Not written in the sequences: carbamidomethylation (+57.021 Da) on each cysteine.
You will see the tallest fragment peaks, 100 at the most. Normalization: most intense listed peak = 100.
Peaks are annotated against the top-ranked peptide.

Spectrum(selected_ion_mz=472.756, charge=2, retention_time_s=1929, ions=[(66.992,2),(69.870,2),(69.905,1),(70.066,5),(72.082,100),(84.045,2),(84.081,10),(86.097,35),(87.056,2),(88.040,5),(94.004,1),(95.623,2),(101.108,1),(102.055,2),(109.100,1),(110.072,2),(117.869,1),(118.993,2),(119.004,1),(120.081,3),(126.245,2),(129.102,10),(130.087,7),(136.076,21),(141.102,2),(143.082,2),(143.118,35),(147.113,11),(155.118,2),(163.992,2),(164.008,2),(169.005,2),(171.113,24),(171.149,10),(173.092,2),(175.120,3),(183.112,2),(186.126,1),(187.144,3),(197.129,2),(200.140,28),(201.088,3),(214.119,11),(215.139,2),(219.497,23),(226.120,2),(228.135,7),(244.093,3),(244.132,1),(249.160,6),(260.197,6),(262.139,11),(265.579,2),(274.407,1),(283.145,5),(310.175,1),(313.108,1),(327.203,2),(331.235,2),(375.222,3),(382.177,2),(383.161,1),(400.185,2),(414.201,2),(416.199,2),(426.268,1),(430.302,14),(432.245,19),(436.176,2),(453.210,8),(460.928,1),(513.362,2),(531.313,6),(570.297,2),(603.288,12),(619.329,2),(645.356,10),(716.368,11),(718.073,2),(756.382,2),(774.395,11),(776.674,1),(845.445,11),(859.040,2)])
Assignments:
ion	m/z
y1	147.113
y2	262.139
y3	375.222
y4	432.245
y5	531.313
y6	645.356
y7	774.395
y8	845.445
b2	171.113
b4	414.201
b6	570.297
y1-18	129.102
y1-17	130.087
y2-18	244.132
y7-18	756.382
a2	143.118
int AE-28	173.092
int AE	201.088
int NV	214.119
int EN	244.093
int ENVG	400.185
immonium V	72.082
immonium E-18	84.045
immonium K-17	84.081
immonium L/I	86.097
immonium N	87.056
immonium D	88.040
immonium K	101.108
immonium E	102.055
ID: VAENVGIDK [0.99]
Mods: none
Calculated monoisotopic mass: 943.4975 Da
Matched intensity: 60%
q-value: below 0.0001
Precursor neutral mass: 943.497 Da
Residues the ladder does not order: none

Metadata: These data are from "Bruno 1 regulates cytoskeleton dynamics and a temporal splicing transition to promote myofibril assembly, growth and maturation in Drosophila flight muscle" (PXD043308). Taxon: Drosophila melanogaster. Experimental condition: material: flight muscle. Proteolysis was carried out with trypsin. Instrument: Q Exactive HF, HCD.